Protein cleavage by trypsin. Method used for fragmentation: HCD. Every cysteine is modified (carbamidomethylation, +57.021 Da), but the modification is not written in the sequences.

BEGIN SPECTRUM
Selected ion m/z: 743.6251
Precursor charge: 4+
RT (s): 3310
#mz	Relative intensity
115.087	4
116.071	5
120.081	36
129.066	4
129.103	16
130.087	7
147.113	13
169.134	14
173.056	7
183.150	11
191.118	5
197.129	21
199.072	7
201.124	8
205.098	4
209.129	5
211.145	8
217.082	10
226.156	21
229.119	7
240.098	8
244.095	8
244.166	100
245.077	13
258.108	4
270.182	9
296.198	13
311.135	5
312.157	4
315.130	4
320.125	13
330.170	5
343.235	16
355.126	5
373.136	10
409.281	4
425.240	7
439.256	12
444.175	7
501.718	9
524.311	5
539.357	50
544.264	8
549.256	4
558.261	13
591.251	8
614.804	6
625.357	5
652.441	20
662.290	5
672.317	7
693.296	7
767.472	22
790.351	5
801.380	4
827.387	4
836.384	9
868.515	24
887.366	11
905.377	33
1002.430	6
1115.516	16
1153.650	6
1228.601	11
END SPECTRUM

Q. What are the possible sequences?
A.
- N(+0.98)GAAGPHSPDPLLDEQAFGDLTDLPVVPK, probability 0.99

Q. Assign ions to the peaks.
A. 120.081 imm. F, 129.066 int(GA), 129.103 y1-18, 130.087 y1-17, 147.113 y1, 169.134 int(PV-28), 173.056 b2, 183.150 int(PL-28), 197.129 int(PV), 199.072 int(TD-18), 201.124 int(LD-28), 205.098 int(FG), 211.145 int(PL), 217.082 int(TD), 226.156 y2-18, 229.119 int(LD), 240.098 int(EQ-18), 244.095 b3, 244.166 y2, 245.077 int(DE), 258.108 int(EQ), 270.182 y5^2, 296.198 int(PVV), 315.130 b4, 320.125 int(FGD), 343.235 y3, 355.126 b5-17, 373.136 int(DEQ), 409.281 int(LPVV), 425.240 int(DLPV), 439.256 int(DPLL), 444.175 int(DEQA), 501.718 b11^2, 539.357 y5, 549.256 b12-18^2, 558.261 b12^2, 614.804 b13^2, 652.441 y6, 672.317 b14^2, 693.296 b8, 767.472 y7, 790.351 b9, 827.387 b17-18^2, 836.384 b17^2, 868.515 y8, 887.366 b10-18, 905.377 b10, 1002.430 b11, 1115.516 b12, 1153.650 y11, 1228.601 b13

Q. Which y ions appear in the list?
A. y1, y2, y3, y5, y6, y7, y8 and y11.

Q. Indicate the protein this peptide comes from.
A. Cdc42 effector protein 4 (CDC42EP4, Q9H3Q1), residues 167 to 195.

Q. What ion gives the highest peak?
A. m/z 244.166 is identified as y2, representing the last 2 residues (PK), charge 1+.